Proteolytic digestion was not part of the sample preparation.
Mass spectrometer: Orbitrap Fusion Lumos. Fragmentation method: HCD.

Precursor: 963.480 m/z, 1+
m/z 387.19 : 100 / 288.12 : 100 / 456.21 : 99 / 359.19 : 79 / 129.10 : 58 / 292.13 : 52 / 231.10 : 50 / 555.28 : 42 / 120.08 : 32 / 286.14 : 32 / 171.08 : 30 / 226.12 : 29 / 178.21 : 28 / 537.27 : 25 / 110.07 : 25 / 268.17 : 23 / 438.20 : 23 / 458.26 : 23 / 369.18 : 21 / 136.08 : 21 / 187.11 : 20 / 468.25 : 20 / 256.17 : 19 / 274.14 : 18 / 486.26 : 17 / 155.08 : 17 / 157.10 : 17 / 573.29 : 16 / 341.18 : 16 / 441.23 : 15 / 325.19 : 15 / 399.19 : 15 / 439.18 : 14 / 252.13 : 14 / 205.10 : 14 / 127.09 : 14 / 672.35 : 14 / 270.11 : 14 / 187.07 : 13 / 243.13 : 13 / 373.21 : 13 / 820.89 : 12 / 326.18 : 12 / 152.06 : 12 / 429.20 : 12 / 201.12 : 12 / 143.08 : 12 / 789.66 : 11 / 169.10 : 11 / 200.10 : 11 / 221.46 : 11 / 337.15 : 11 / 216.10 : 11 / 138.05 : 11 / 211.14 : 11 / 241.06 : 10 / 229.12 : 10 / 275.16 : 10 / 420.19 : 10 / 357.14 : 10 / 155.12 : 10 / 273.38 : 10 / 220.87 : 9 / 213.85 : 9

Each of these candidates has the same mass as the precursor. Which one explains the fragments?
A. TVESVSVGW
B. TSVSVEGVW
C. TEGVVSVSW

Chosen: C (TEGVVSVSW). b and y ions with a match: 2 for A, 1 for B and 8 for C.

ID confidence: very high, 99%
Annotated peaks: 205.10 (y1 +W) | 292.13 (y2 +S) | 231.10 (b2 +TE) | 288.12 (b3 +G) | 387.19 (b4 +V) | 486.26 (b5 +V) | 573.29 (b6 +S) | 672.35 (b7 +V) | 369.18 (b4-H2O) | 468.25 (b5-H2O) | 555.28 (b6-H2O) | 359.19 (a4) | 458.26 (a5) | 256.17 (internal-GVV) | 274.14 (internal-SVS) | 286.14 (internal-EGV) | 373.21 (internal-VSVS)